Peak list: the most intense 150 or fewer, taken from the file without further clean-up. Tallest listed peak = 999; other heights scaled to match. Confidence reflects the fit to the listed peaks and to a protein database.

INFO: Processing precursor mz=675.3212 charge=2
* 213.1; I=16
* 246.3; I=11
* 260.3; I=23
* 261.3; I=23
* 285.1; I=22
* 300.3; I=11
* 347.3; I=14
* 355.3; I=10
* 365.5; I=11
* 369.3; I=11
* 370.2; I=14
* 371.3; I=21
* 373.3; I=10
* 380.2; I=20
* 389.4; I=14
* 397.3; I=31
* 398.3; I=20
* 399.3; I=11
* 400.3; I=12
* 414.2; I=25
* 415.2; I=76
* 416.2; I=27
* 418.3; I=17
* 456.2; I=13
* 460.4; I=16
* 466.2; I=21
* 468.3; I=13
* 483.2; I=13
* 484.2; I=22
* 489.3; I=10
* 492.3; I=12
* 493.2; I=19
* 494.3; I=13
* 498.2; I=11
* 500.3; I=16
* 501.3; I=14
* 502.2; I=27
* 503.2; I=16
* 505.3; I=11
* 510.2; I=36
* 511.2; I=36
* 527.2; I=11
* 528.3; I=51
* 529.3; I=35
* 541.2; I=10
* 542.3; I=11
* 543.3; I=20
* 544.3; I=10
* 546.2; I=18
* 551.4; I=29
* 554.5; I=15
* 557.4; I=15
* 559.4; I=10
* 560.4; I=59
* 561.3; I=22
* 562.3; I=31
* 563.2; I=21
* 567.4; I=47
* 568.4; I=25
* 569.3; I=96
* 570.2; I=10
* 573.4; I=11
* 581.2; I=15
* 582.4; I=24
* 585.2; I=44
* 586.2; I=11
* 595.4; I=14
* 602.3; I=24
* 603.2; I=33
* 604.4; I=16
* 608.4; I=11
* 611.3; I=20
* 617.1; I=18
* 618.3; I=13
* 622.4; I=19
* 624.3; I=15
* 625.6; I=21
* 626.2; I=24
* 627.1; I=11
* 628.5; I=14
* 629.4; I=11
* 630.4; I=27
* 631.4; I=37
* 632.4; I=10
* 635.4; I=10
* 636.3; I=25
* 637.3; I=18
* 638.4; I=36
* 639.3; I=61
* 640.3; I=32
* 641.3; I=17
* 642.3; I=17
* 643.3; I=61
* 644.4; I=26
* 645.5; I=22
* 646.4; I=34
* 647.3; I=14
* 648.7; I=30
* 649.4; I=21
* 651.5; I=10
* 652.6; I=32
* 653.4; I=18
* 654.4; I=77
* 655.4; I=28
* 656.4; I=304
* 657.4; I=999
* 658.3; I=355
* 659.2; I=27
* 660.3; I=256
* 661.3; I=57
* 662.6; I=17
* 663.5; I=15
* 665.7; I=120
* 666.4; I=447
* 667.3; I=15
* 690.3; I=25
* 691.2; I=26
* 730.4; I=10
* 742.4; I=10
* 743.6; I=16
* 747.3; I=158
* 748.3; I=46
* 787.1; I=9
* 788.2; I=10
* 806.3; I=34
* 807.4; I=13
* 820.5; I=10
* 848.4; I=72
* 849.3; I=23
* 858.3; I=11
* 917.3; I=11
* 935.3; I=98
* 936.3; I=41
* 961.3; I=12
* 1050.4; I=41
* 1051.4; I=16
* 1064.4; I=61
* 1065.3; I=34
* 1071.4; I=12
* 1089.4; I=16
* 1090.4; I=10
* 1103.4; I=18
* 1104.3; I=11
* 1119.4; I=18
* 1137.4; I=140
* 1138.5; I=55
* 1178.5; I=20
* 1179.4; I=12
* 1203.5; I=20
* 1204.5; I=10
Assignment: VLSDSTSPC[Propionamide]QNK
Estimated confidence: leaning, 70%
Assignments: y2 at 261.3, y3-H2O at 371.3, b4-H2O at 397.3, b4 at 415.2, b4 iso1 at 416.2, b5-H2O at 484.2, b5 at 502.2, y4 at 563.2, y10++ at 569.3, b6-H2O at 585.2, b6-H2O iso1 at 586.2, b6 at 603.2, b6 iso1 at 604.4, y5-NH3 at 643.3, y5-NH3 iso1 at 644.4, y5 at 660.3, y5 iso1 at 661.3, p-H2O++ at 666.4, b7 at 690.3, y6 at 747.3, y6 iso1 at 748.3, y7 at 848.4, y7 iso1 at 849.3, y8 at 935.3, y8 iso1 at 936.3, y9 at 1050.4, y9 iso1 at 1051.4, y10 at 1137.4, y10 iso1 at 1138.5

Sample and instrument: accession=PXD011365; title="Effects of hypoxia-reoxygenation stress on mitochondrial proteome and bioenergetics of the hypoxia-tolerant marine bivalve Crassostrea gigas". Organism(s): Magallana gigas. The proteins had been digested by trypsin. Note that fragmentation was by CID. Fragment m/z values are accurate only to about 0.5.